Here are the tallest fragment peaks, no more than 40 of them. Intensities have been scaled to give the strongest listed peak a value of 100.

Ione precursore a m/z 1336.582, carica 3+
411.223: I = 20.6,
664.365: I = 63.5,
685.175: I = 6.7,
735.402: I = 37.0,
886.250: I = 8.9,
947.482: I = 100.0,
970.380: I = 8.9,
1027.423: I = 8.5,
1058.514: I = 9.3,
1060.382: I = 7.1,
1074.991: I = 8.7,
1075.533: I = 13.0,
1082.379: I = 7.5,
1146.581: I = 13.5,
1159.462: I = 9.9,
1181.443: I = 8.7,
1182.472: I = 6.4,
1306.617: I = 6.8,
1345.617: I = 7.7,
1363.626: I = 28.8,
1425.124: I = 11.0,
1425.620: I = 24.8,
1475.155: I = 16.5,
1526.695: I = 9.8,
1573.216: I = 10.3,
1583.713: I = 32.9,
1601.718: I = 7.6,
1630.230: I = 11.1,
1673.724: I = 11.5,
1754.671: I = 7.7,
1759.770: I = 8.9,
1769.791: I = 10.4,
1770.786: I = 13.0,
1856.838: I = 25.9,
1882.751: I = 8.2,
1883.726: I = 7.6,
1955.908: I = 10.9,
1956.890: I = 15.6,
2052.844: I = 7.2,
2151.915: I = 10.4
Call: DSC[Carbamidomethyl]QGDSGGPVVC[Carbamidomethyl]NGELQGIVSWGYGC[Carbamidomethyl]AQPDAPGVYTK + a sodium ion in place of a proton (+21.982 Da) (site open) (40%)
Fragment matches: y3 +YTK (411.223), y6 +PGV (664.365), y7 +A (735.402), y9 +PD (947.482), y10 +Q (1075.533), y11 +A (1146.581), y12 +C[Carbamidomethyl] (1306.617), y13 +G (1363.626), y14 +Y (1526.695), y15 +G (1583.713), y16 +W (1769.791), y17 +S (1856.838), y18 +V (1955.908), y26++ (1425.124), b11 (1060.382), b12 +V (1159.462), b17 (1754.671), b18 +Q (1882.751), b20 +GI (2052.844), b21 +V (2151.915), y10-NH3 (1058.514), y13-H2O (1345.617), y26++ iso1 (1425.620), y16 iso1 (1770.786)

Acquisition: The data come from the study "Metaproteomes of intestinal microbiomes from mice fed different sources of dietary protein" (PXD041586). Sample details: strain: C57BL/6J; material: feces; treatment: 20% casein protein diet. Cleaved with trypsin. Precursors were fragmented using HCD; instrument: Q Exactive HF.